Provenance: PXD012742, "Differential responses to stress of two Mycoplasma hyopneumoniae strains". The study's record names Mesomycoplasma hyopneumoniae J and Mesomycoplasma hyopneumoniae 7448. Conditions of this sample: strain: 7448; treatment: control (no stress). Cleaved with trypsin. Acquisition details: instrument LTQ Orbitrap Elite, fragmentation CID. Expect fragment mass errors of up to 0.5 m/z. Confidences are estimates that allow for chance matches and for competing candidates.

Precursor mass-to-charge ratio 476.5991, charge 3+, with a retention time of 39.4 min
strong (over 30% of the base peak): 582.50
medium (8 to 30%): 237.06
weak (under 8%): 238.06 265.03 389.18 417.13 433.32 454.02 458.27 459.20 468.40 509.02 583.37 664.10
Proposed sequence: TYFAEIDKILSK 90%
PTMs: none; Formula: C67H106N14O20; Mass error: +3.3 ppm; Protein match: Putative adhesin like-protein P146 (MHJ_0663, Q4A925); Taxon: Mesomycoplasma hyopneumoniae; Measured neutral mass: 1426.775 Da
Peak annotations:
| m/z | ion |
|---|---|
| 509.02 | y9++ |
| 582.50 | y10++ |
| 664.10 | y11++ |
| 265.03 | b2 |
| 237.06 | a2 |